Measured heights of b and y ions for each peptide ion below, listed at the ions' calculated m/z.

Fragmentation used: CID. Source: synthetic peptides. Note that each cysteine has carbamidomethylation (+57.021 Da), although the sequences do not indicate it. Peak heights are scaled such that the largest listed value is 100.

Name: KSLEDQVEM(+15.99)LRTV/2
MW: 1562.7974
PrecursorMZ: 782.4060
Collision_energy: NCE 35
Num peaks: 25
329.218 2 b3
375.235 7 y3
458.261 7 b4
488.319 9 y4
538.750 4 b9(2+)
553.779 4 y9(2+)
573.288 30 b5
618.300 4 y10(2+)
635.354 17 y5
673.343 30 b11(2+)
674.842 6 y11(2+)
701.346 15 b6
718.359 20 y12(2+)
723.867 44 b12(2+)
764.397 100 y6
800.415 9 b7
863.466 15 y7
929.457 11 b8
991.524 31 y8
1076.493 4 b9
1106.551 19 y9
1189.577 6 b10
1235.594 9 y10
1348.678 7 y11
1435.710 15 y12

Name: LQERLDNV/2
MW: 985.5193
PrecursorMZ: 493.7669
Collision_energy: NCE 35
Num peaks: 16
232.129 14 y2
242.150 33 b2
308.674 2 y5(2+)
347.156 6 y3
371.193 9 b3
378.206 6 b6(2+)
435.227 96 b7(2+)
437.225 15 y7(2+)
460.240 5 y4
527.294 10 b4
616.341 12 y5
640.378 17 b5
745.384 100 y6
755.405 36 b6
869.448 14 b7
873.442 8 y7

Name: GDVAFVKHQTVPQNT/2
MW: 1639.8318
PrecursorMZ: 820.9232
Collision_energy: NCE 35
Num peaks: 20
459.220 49 y4
490.230 2 b5
558.288 3 y5
589.298 6 b6
640.343 2 b12(2+)
649.846 2 y11(2+)
685.365 1 y12(2+)
704.373 4 b13(2+)
717.393 2 b7
734.899 16 y13(2+)
761.394 20 b14(2+)
787.394 2 y7
792.412 2 y14(2+)
924.453 6 y8
982.510 3 b9
1052.548 11 y9
1083.558 3 b10
1151.617 4 y10
1182.627 100 b11
1298.685 1 y11

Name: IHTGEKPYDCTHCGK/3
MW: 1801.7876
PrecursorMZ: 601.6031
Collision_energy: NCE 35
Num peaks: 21
251.150 40 b2
352.198 4 b3
364.165 7 y3
382.208 4 b7(2+)
501.224 4 y4
520.700 1 y8(2+)
521.254 3 b9(2+)
538.262 3 b5
569.226 14 y9(2+)
633.274 6 y10(2+)
666.357 1 b6
697.795 3 y11(2+)
720.322 3 b12(2+)
726.306 30 y12(2+)
762.302 13 y6
763.410 4 b7
776.830 100 y13(2+)
828.848 9 b14(2+)
845.359 3 y14(2+)
877.329 4 y7
1137.445 9 y9

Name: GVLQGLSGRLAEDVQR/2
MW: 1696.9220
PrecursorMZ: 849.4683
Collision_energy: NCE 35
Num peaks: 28
303.178 2 y2
402.246 56 y3
491.296 1 b10(2+)
517.273 24 y4
522.283 1 y9(2+)
565.799 2 y10(2+)
622.341 2 y11(2+)
646.315 5 y5
650.852 4 y12(2+)
655.377 3 b7
698.383 3 b14(2+)
712.399 2 b8
714.881 6 y13(2+)
717.353 9 y6
771.423 5 y14(2+)
820.958 3 y15(2+)
830.437 11 y7
868.500 8 b9
981.584 5 b10
1043.559 2 y9
1052.621 6 b11
1130.591 2 y10
1181.664 28 b12
1296.691 100 b13
1300.697 1 y12
1395.759 8 b14
1523.818 11 b15
1541.839 3 y14

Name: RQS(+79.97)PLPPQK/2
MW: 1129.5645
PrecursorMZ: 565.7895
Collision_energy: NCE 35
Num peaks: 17
275.171 1 y2
285.167 8 b2
331.655 1 b5(2+)
372.224 5 y3
428.707 1 b7(2+)
452.165 8 b3
469.277 100 y4
487.739 7 y8(2+)
492.737 1 b8(2+)
549.218 1 b4
582.361 1 y5
662.302 85 b5
679.414 32 y6
759.355 2 b6
846.412 4 y7
974.471 1 y8
984.466 9 b8

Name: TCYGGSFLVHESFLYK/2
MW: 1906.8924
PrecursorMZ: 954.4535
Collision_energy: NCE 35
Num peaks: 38
310.176 10 y2
423.260 6 y3
425.149 4 b3
482.170 3 b4
511.769 2 y8(2+)
539.192 2 b5
568.311 1 y9(2+)
570.329 5 y4
626.224 2 b6
641.845 4 y10(2+)
657.361 20 y5
669.793 3 b12(2+)
685.361 3 y11(2+)
713.872 4 y12(2+)
742.383 16 y13(2+)
743.327 6 b13(2+)
773.292 5 b7
786.403 24 y6
799.869 4 b14(2+)
823.914 46 y14(2+)
881.401 7 b15(2+)
886.376 7 b8
903.930 13 y15(2+)
923.462 100 y7
985.445 9 b9
1022.531 46 y8
1122.504 16 b10
1135.615 33 y9
1251.546 20 b11
1282.683 22 y10
1338.578 13 b12
1369.715 13 y11
1426.737 11 y12
1483.758 39 y13
1485.647 12 b13
1598.731 25 b14
1646.821 20 y14
1761.794 11 b15